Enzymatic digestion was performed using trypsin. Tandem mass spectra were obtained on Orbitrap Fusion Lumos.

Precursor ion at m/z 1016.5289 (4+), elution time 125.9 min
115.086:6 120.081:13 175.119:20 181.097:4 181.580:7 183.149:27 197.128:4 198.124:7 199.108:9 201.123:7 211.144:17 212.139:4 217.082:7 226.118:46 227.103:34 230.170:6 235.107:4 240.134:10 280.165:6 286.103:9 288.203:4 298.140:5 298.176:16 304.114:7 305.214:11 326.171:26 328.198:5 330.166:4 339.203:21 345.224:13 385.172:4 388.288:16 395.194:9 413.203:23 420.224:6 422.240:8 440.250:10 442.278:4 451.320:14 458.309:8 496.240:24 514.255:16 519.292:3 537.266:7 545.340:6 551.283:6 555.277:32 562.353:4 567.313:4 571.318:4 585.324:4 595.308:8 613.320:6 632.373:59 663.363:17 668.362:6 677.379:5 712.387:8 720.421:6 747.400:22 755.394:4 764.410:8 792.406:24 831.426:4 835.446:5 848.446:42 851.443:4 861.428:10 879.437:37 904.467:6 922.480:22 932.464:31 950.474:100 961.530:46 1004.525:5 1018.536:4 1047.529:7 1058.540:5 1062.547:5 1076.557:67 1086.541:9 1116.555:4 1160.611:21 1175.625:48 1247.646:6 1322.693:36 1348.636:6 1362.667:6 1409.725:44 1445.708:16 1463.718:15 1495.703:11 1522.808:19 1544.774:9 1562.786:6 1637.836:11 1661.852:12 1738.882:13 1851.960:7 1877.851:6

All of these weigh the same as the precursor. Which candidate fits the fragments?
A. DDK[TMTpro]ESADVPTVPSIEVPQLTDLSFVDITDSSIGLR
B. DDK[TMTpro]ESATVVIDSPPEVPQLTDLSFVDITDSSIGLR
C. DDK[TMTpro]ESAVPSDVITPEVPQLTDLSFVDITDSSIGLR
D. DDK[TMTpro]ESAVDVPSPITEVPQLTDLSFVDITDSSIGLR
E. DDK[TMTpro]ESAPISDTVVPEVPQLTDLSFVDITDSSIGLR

(E)
How many b and y ions match? 22 for A, 23 for B, 24 for C, 22 for D and 29 for E.

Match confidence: secure
Fragment ions:
- 175.119: y1 +R
- 288.203: y2 +L
- 345.224: y3 +G
- 458.309: y4 +I
- 545.340: y5 +S
- 632.373: y6 +S
- 747.400: y7 +D
- 848.446: y8 +T
- 961.530: y9 +I
- 1076.557: y10 +D
- 1175.625: y11 +V
- 1322.693: y12 +F
- 1409.725: y13 +S
- 1522.808: y14 +L
- 1637.836: y15 +D
- 1738.882: y16 +T
- 1851.960: y17 +L
- 663.363: b3 +DDK[TMTpro]
- 792.406: b4 +E
- 879.437: b5 +S
- 950.474: b6 +A
- 1047.529: b7 +P
- 1160.611: b8 +I
- 1247.646: b9 +S
- 1362.667: b10 +D
- 1463.718: b11 +T
- 1562.786: b12 +V
- 1661.852: b13 +V
- 831.426: b13^2
- 328.198: y3-NH3
- 1058.540: y10-H2O
- 861.428: b5-H2O
- 932.464: b6-H2O
- 1445.708: b11-H2O
- 1544.774: b12-H2O
- 764.410: a4
- 851.443: a5
- 922.480: a6
- 183.149: int(PI-CO)
- 197.128: int(VP)
- 198.124: int(PQ-CO)
- 199.108: int(PE-CO)
- 201.123: int(IS)
- 211.144: int(PI)
- 217.082: int(ES)
- 226.118: int(PQ)
- 227.103: int(PE)
- 235.107: int(SF)
- 280.165: int(PIS-H2O)
- 286.103: int(SDT-H2O)
- 298.176: int(PIS)
- 304.114: int(SDT)
- 326.171: int(VPE)
- 330.166: int(LTD)
- 339.203: int(PQL)
- 385.172: int(ESAP)
- 413.203: int(PISD)
- 440.250: int(PQLT)
- 551.283: int(PEVPQ)
- 555.277: int(PQLTD)
- 562.353: int(K[TMTpro]E)
- 613.320: int(PISDTV)
- 668.362: int(PQLTDL)
- 677.379: int(DK[TMTpro]E)
- 720.421: int(K[TMTpro]ESA)
- 120.081: imm(F)
- 305.214: cleaved tag